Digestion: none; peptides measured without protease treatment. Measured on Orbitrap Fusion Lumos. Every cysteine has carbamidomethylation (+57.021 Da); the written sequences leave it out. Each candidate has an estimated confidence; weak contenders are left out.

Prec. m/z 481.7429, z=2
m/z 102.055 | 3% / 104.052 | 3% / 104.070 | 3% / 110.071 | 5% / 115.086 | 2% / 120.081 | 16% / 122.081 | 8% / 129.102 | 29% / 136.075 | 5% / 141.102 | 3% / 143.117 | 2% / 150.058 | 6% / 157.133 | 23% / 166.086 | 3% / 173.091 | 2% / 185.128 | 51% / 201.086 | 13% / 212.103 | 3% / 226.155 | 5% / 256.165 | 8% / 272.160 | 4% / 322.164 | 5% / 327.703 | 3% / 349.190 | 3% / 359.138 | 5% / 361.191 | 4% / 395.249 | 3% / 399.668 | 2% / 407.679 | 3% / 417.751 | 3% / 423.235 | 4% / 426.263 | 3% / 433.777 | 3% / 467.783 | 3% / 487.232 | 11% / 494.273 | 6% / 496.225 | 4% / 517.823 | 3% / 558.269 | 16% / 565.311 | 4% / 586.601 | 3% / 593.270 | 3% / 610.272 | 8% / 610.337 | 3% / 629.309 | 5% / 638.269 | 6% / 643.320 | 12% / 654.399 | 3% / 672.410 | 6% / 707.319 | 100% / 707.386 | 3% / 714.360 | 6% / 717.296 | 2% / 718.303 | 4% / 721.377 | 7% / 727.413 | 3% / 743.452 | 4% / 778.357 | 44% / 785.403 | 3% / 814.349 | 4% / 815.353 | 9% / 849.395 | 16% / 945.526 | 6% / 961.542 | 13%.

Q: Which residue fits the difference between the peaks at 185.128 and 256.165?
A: Subtraction gives 71.037, which matches the residue mass of alanine (A) (71.037).

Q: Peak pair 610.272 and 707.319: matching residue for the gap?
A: Observed 97.047, residue mass 97.053, matched to proline (P).

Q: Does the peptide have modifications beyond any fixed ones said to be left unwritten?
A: Yes. What should be reported: oxidation on M6.

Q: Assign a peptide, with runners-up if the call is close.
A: {"IAAPNM[Oxidation]KAM": "secure"}

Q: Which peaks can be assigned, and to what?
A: 150.058 (y1) | 349.190 (y3) | 496.225 (y4) | 610.272 (y5) | 707.319 (y6) | 778.357 (y7) | 849.395 (y8) | 185.128 (b2) | 256.165 (b3) | 643.320 (y6-CH4SO) | 714.360 (y7-CH4SO) | 157.133 (a2) | 212.103 (int. PN) | 359.138 (int. PNM[Oxidation]) | 487.232 (int. PNM[Oxidation]K) | 558.269 (int. PNM[Oxidation]KA) | 104.052 (imm(M))

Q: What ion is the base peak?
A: m/z 707.319: y6, the last 6 residues (PNMKAM), charge 1+.

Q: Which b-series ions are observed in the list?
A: b2 and b3.